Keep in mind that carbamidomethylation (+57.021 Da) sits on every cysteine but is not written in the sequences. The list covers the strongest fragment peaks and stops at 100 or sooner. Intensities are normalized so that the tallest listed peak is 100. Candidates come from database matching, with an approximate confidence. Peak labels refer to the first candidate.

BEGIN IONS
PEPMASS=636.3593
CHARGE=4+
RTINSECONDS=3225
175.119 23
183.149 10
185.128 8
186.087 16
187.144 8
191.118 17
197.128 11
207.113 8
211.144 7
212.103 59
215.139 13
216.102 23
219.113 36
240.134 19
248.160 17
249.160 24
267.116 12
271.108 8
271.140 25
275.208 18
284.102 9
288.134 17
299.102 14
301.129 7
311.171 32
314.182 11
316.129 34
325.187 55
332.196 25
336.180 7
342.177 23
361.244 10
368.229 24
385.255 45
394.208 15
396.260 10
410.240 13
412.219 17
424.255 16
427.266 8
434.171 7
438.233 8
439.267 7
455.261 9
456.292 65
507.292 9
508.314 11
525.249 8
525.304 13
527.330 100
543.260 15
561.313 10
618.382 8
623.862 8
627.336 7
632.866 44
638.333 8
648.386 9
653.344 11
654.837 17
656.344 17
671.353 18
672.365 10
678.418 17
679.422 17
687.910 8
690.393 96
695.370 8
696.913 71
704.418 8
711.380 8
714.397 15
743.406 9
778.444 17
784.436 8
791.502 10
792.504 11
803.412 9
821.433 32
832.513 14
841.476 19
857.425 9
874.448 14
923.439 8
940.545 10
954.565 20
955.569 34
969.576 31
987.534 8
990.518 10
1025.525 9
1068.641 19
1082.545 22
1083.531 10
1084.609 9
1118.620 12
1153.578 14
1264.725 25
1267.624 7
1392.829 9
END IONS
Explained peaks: none made
Candidates: no reliable match
Some peaks fit a peptide that may have been co-isolated: GVNALWNAGGFMYAAPIR (3+), giving y1 175.119, b3 271.140, b4 342.177, y3 385.255, b5 455.261, y4 456.292, y5 527.330, y6 690.393, y7 821.433, y9 1025.525, y10 1082.545, y11 1153.578, y12 1267.624

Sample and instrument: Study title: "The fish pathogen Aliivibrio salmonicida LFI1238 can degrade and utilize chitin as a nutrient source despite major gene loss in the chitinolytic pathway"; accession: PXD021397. The sample comes from Aliivibrio salmonicida LFI1238. Proteins were cut into peptides with trypsin. Fragment spectra were generated by HCD and measured on Q Exactive.